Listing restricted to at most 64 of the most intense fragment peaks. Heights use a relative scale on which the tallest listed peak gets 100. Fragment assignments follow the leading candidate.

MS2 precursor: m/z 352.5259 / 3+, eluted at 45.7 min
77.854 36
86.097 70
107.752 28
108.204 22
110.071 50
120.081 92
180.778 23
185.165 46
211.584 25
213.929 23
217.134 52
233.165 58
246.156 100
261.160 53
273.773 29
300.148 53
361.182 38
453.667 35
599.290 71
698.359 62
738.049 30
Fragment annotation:
  110.07 imm(H)
  120.08 imm(F)
  261.16 y2
  300.15 b6(2+)
  599.29 b6
  698.36 b7
Peptide: FAHVGSVPNK
Match confidence: likely, 80%

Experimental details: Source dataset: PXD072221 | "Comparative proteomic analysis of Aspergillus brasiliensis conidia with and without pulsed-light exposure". Derived from Aspergillus brasiliensis CBS 101740. The sample: strain: CBS 101740; material: conidia; treatment: untreated control; dose: 0 J/cm2. Digested with trypsin. Mass spectrometer used: Q Exactive HF.